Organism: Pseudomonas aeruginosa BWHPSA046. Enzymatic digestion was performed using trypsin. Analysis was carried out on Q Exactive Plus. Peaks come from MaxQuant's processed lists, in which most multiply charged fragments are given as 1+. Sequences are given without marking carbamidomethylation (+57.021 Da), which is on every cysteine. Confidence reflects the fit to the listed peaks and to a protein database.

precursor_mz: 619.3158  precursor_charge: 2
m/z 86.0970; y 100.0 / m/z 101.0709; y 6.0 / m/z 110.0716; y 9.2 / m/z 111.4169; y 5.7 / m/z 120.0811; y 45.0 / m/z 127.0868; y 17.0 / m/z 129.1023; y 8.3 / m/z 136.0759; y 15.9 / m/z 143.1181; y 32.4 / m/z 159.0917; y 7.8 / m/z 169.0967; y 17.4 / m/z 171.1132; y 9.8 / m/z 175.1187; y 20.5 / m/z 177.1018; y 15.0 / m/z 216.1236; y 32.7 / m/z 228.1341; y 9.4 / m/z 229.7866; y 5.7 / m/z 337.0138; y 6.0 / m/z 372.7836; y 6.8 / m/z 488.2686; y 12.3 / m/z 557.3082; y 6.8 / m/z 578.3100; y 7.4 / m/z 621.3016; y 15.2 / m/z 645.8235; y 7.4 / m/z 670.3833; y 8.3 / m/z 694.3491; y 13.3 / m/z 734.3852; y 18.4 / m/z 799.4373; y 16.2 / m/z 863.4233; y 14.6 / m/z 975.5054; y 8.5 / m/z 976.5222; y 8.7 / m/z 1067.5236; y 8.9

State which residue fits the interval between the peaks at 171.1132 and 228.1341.
Delta = 57.0209; match: glycine (G) (residue mass 57.0215).

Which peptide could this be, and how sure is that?
GLGFELADLM[+15.9949]R, probability 99%

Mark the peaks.
imm(L/I) 86.0970
imm(F) 120.0811
a2 143.1181
b2 171.1132
y1 175.1187
b3 228.1341
y5 621.3016
y6-CH4SO 670.3833
y6 734.3852
y7 863.4233
y9 1067.5236

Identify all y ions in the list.
y1, y5, y6, y7 and y9.

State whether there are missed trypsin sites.
No, none.

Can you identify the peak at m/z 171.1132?
The identity of the m/z 171.1132 peak is b2: the first 2 residues (GL), charge 1+.

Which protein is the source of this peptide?
Dimodular nonribosomal peptide synthase (dhbF_1, A0A2R4KQL0), residues 999 to 1009 (other genes whose proteins hold it: 10).